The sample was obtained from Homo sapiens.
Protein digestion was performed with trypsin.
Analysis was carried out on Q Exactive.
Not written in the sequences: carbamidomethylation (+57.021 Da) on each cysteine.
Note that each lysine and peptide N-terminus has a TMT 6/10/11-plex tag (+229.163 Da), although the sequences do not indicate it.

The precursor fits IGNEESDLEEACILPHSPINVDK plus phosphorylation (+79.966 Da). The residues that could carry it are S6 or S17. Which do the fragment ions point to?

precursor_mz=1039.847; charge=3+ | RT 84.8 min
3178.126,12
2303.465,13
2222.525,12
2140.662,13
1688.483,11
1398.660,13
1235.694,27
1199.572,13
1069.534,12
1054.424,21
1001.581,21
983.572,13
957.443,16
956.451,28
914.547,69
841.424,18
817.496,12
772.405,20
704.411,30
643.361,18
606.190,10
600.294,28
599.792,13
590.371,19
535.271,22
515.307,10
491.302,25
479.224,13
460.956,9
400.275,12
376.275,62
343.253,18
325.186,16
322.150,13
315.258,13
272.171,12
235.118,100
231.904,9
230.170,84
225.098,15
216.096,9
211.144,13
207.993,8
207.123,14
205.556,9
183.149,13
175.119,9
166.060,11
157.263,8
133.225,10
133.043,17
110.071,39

It is on S6, making the peptide IGNEES(+79.97)DLEEACILPHSPINVDK. Ion(s) y7 at 1001.581, b7 at 1054.424 and y9 at 1235.694: match for S6, no match for S17.

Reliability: 99%
Fragment assignments: internal PH = 235.12; whole tag = 230.17; y6 = 914.55; y1 = 376.28; immonium H = 110.07; y4 = 704.41; b7-H3PO4 = 956.45; y9 = 1235.69; y2 = 491.30; y7 = 1001.58; b7 = 1054.42; b5 = 772.41; y3 = 590.37; b1 = 343.25; b6-H3PO4 = 841.42; b4 = 643.36; immonium C(cam) = 133.04; internal PIN = 325.19; internal HS = 225.10; internal PH-CO = 207.12; internal LP = 211.14; a1 = 315.26; internal PHS = 322.15; y7-H2O = 983.57; internal LP-CO = 183.15; b11-H3PO4 = 1398.66; y5 = 817.50; b8-H3PO4 = 1069.53; b2 = 400.28